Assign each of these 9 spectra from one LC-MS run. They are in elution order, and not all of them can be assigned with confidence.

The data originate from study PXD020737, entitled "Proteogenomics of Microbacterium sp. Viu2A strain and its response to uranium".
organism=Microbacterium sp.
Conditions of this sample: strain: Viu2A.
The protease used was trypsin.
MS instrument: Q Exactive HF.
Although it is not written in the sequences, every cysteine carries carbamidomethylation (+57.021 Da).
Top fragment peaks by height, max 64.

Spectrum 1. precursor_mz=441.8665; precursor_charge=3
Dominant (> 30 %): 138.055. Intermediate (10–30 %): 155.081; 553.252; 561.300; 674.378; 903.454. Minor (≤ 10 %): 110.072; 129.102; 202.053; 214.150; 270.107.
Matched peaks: 561.300 [y4+]; 674.378 [y5+]; 903.454 [y7+]; 553.252 [y9++]; 129.102 [y1-H2O+]; 155.081 [b2-CH4SO+]; 270.107 [b3-CH4SO+]
Candidate: AM(ox)DSNDLEREK
Reliability: strong, 90%
Other possibilities: n/a
Modifications: oxidation on M2
Theoretical neutral mass: 1322.5772 Da
Bonds covered: 4 of 10
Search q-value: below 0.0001
Neutral mass: 1322.578 Da

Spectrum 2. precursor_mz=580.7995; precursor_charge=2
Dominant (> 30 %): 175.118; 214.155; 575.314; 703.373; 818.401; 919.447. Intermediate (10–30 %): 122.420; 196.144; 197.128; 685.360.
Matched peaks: 175.118 [y1+]; 575.314 [y5+]; 703.373 [y6+]; 818.401 [y7+]; 919.447 [y8+]; 685.360 [y6-H2O+]; 214.155 [a2+]
Candidate: QLTDQSEALR
Reliability: very strong, 99%
Other possibilities: n/a
Modifications: none
Theoretical neutral mass: 1159.5833 Da
Bonds covered: 5 of 9
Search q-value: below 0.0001
Neutral mass: 1159.584 Da

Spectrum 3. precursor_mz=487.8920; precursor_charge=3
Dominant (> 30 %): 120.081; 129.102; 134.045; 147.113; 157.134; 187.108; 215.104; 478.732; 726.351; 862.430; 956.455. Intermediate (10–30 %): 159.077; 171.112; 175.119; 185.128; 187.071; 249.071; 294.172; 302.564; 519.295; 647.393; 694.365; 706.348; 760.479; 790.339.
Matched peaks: 134.045 [y1+]; 249.071 [y2+]; 294.172 [b2+]; 694.365 [b6+]; 956.455 [b8+]; 478.732 [b8++]; 120.081 [immonium F]
Candidate: HRASELFDVSADD
Reliability: strong, 90%
Other possibilities: n/a
Modifications: none
Theoretical neutral mass: 1460.6532 Da
Bonds covered: 5 of 12
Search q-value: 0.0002
Neutral mass: 1460.654 Da

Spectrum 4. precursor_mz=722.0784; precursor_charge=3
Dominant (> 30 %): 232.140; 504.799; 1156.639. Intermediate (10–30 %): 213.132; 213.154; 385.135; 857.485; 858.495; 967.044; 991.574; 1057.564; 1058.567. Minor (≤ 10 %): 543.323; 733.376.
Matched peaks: 232.140 [y2+]; 733.376 [y7+]; 1057.564 [y11+]; 1156.639 [y12+]; 504.799 [b9++]; 967.044 [b19++]; 991.574 [b9-NH3+]; 1058.567 [y11+ isotope]
Candidate: SRIGRLPIDVPAGVTVSVDGR
Reliability: weak, 60%
Other possibilities: n/a
Neutral mass: 2163.213 Da

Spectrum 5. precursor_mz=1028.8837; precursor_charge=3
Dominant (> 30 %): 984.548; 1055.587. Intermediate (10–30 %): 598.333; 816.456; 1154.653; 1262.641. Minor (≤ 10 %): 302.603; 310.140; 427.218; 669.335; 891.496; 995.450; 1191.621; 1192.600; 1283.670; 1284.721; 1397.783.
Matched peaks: 816.456 [y8+]; 984.548 [y10+]; 1055.587 [y11+]; 1154.653 [y12+]; 1283.670 [y13+]; 598.333 [b5+]; 891.496 [b8+]; 1191.621 [b11+]; 1262.641 [b12+]; 427.218 [PTEV internal]
Candidate: ALRQEPPVANDAPTEVLEVAPAPTTVSVGR
Reliability: strong, 90%
Other possibilities: n/a
Modifications: none
Theoretical neutral mass: 3083.6251 Da
Bonds covered: 9 of 29
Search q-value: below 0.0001
Neutral mass: 3083.629 Da

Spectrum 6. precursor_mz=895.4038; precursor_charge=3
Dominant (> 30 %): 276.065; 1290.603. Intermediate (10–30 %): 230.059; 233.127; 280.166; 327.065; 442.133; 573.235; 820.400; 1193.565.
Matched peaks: 820.400 [y8+]; 1193.565 [y11+]; 1290.603 [y12+]; 276.065 [b2+]; 573.235 [b5+]; 442.133 [b4-H2O+]
Candidate: CDPSLPYTPDFTPPFEGGDNKSSR
Reliability: weak, 60%
Other possibilities: n/a
Neutral mass: 2683.190 Da

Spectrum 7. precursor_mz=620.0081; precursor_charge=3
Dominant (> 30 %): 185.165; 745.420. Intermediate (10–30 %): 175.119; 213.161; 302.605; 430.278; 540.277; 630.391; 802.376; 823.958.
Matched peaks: 175.119 [y1+]; 430.278 [y4+]; 630.391 [y6+]; 745.420 [y7+]; 213.161 [b2+]; 185.165 [a2+]; 540.277 [PGKGAE internal]
Candidate: LVPGKGAEDFVDTVAALR
Reliability: strong, 90%
Other possibilities: n/a
Modifications: none
Theoretical neutral mass: 1856.9996 Da
Bonds covered: 5 of 17
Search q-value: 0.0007
Neutral mass: 1857.002 Da

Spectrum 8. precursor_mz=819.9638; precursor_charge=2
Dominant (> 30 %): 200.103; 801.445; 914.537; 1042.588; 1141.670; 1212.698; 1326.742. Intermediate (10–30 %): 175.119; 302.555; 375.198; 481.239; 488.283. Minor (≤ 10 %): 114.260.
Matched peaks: 175.119 [y1+]; 375.198 [y3+]; 488.283 [y4+]; 801.445 [y7+]; 914.537 [y8+]; 1042.588 [y9+]; 1212.698 [y11+]; 1326.742 [y12+]; 200.103 [b3+]; 481.239 [b6-NH3+]
Candidate: GAALNAVQIAEILAER
Reliability: very strong, 99%
Other possibilities: n/a
Modifications: none
Theoretical neutral mass: 1637.9101 Da
Bonds covered: 9 of 15
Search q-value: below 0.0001
Neutral mass: 1637.913 Da

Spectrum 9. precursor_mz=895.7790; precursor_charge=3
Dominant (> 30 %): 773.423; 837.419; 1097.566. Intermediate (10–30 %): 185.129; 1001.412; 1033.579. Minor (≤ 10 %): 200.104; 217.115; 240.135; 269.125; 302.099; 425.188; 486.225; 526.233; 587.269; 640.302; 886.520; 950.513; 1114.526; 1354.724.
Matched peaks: 425.188 [y3+]; 526.233 [y4+]; 837.419 [y7+]; 950.513 [y8+]; 1097.566 [y9+]; 1354.724 [y12+]; 185.129 [b2+]; 486.225 [b5+]; 587.269 [b6+]; 773.423 [y7-CH4SO+]; 1033.579 [y9-CH4SO+]; 640.302 [b7-H2O+]; 1001.412 [b10-H2O+]; 1114.526 [b11-H2O+]; 200.104 [AQ internal]; 302.099 [DDA internal]
Candidate: ALDDATAETMLAQGTVFIPTLTMM(ox)K
Reliability: weak, 45%
Other possibilities: ALDDATAETMLAQGTVFIPTLTM(ox)MK (weak, 40%)
Same sequence; the site is what is uncertain.
Neutral mass: 2684.315 Da